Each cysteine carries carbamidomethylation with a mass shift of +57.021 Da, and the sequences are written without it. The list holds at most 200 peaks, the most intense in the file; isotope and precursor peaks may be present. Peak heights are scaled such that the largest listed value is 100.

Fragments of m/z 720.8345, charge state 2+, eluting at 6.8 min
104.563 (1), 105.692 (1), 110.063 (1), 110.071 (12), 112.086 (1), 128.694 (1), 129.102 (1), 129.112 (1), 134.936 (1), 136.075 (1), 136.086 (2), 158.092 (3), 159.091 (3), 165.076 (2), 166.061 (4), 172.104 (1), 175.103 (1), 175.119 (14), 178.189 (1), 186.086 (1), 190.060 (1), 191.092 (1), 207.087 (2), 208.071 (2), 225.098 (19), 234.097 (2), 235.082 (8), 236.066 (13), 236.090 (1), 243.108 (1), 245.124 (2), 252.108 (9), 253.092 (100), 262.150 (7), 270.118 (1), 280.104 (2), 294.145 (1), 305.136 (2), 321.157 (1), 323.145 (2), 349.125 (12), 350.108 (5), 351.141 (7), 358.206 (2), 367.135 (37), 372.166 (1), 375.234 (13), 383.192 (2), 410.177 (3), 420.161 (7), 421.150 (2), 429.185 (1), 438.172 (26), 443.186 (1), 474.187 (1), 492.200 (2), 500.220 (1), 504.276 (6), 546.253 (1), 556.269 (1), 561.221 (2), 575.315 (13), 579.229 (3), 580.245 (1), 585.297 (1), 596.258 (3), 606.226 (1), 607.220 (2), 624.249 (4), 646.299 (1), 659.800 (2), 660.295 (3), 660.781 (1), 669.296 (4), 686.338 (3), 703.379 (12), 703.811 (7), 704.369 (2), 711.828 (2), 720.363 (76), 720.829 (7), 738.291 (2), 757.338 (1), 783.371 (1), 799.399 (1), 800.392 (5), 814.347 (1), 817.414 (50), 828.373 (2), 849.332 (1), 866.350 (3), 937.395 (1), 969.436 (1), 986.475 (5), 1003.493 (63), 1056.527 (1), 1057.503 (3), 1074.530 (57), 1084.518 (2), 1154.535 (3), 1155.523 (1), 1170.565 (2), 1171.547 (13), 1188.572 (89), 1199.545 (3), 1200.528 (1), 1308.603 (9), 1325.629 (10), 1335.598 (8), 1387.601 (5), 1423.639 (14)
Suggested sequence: DHNAWNQAELSR
Conf.: 99%
Mods: none
Elemental formula: C60H89N21O21
Error: +0.2 ppm
Intensity explained: 74%
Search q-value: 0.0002
Precursor neutral mass: 1439.654 Da
Residues whose order the peaks leave open: none
Ions assigned:
- immonium H, 110.071
- immonium R-NH3, 112.086
- immonium R, 129.112
- y1-NH3, 158.092
- immonium W, 159.091
- y1, 175.119
- NA internal, 186.086
- a2, 225.098
- b2-H2O, 235.082
- NQ internal, 243.108
- y2-NH3, 245.124
- HN internal, 252.108
- b2, 253.092
- y2, 262.150
- HNA internal, 323.145
- b3-H2O, 349.125
- b3-NH3, 350.108
- y3-NH3, 358.206
- b3, 367.135
- NAW internal, 372.166
- y3, 375.234
- a4, 410.177
- b4-H2O, 420.161
- b4-NH3, 421.150
- WNQ internal, 429.185
- b4, 438.172
- NQAE internal, 443.186
- y4, 504.276
- y5, 575.315
- a5, 596.258
- b5-NH3, 607.220
- b5, 624.249
- precursor-H2O²⁺, 711.828
- precursor²⁺, 720.829
- b6, 738.291
- y7-H2O, 799.399
- y7-NH3, 800.392
- y7, 817.414
- b7-NH3, 849.332
- b7, 866.350
- b8, 937.395
- y8-NH3, 986.475
- y8, 1003.493
- y9-H2O, 1056.527
- y9-NH3, 1057.503
- y9, 1074.530
- y10-H2O, 1170.565
- y10-NH3, 1171.547
- y10, 1188.572
- y11-NH3, 1308.603
- y11, 1325.629

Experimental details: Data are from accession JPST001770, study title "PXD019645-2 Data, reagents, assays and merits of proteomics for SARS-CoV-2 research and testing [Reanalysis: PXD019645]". The study provides deep-scale proteomes of cell lines used in SARS-CoV-2 research (Calu-3, Caco-2, ACE2-transfected A549 and Vero E6) and follows proteome changes in Vero E6 cells on viral infection. It also builds spectral libraries for DIA and PRM assays of SARS-CoV-2 proteins. The digestion used trypsin. Instrument: Orbitrap Fusion Lumos.